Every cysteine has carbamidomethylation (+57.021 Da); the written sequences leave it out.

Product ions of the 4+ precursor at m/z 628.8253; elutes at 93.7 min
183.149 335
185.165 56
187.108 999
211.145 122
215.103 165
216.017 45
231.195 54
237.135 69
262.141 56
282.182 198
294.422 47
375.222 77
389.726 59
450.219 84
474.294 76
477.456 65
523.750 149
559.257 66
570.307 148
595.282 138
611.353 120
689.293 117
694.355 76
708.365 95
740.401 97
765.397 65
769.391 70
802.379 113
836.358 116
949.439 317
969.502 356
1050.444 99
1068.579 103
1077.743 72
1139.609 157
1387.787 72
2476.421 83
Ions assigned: 262.14 (y2), 375.22 (y3), 474.29 (y4), 611.35 (y5), 740.40 (y6), 969.50 (y9), 1068.58 (y10), 1139.61 (y11), 570.31 (y11(2+)), 215.10 (b2), 1050.44 (b8), 187.11 (a2), 183.15 (LP-CO internal), 211.15 (LP internal), 237.14 (HV internal), 282.18 (PIA internal)
Candidate: DVFSWHMFLPIAVGTAEHVLDK
Match confidence: very likely
Molecular formula: C118H174N28O31S | Calculated mass: 2511.2621 Da | Mass error: +4.0 ppm | Explained intensity: 62% | Bond coverage: 10 of 21 | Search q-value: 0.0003 | Neutral mass: 2511.272 Da | Stretches of unproven order: D1-V2, F3-F8, L9-I11, G14-A16, D21-K22

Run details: Proteins were cut into peptides with trypsin. Fragmentation was done with HCD.